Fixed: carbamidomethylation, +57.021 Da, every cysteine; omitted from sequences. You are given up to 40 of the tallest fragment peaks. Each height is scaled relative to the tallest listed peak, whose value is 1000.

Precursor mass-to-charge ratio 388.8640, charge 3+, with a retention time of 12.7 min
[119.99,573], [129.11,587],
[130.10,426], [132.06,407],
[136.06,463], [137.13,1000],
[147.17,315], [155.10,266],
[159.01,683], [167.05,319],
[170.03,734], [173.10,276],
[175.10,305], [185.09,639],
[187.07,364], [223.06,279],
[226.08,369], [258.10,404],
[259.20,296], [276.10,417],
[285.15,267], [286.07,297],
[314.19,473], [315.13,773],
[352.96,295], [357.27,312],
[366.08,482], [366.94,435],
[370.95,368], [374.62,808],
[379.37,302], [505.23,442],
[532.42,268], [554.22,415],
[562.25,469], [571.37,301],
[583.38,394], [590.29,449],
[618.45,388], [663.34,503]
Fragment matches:
185.09,y(1)
314.19,y(2)
571.37,y(4)
286.07,y(4)^2+
532.42,y(8)^2+
223.06,b(4)-H2O^2+
352.96,b(6)-H2O^2+
Proposed peptide: TK[Label:13C(6)15N(2)]PQMQEER[Label:13C(6)15N(4)] - confident, 99%
Mods: a heavy SILAC label on K2 and a heavy SILAC label on R9 | Calculated mass: 1163.5724 Da | Bonds covered: 4 of 8 | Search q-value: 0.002 | Source protein: U5 small nuclear ribonucleoprotein 200 kDa helicase (SNRNP200, O75643)

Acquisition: The sample derives from Homo sapiens. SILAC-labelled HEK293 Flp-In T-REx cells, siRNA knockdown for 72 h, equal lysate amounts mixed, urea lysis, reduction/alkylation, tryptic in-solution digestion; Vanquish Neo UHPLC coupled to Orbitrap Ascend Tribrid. Sample details: strain: HEK293 Flp-In T-REx; material: whole cell lysate; medium: SILAC DMEM high glucose with 10% dialyzed FBS; time: 72 h after siRNA transfection; silac mix: TRABD siRNA versus non-targeting siRNA. Protease for the digest: trypsin. Instrument used: Orbitrap Ascend. Fragmentation used: HCD. MS2 resolution: low (0.5 m/z tolerance).